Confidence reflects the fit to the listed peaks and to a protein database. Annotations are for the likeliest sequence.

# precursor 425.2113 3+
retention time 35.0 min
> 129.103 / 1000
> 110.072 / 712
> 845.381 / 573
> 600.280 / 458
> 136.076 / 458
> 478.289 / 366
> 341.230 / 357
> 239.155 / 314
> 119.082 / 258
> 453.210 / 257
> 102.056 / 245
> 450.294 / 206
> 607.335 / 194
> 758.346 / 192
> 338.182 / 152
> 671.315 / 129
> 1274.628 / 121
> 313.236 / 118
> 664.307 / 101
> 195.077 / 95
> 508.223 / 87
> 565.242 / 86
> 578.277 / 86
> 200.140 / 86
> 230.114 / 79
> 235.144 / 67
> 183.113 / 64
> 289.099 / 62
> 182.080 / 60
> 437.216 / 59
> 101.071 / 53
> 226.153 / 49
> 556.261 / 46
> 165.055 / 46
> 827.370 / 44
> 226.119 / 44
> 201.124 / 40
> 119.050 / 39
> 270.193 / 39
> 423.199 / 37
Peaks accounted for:
845.381 y7
600.280 y4
136.076 immonium Y
453.210 y3
758.346 y6
338.182 y2
671.315 y5
578.277 y10-NH3²⁺
230.114 b2
182.080 y1
101.071 immonium Q
827.370 y7-H2O
423.199 y7²⁺
Best match: TQAKSSAFDRY 0.99
Calculated mass: 1272.6099 Da; Mass error: +1.7 ppm; Matched intensity: 34%; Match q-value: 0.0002; Source protein: Conserved oligomeric Golgi complex subunit 1 (COG1, Q8WTW3); Position in protein: 550-560; Protein's organism: Homo sapiens; Measured neutral mass: 1272.612 Da

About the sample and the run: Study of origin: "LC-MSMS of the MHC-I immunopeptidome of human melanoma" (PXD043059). Organism(s): Homo sapiens. Sample conditions: extract: MHC class I immunoprecipitated peptides. No protease digestion was performed before the peptides were measured. Source instrument: orbitrap.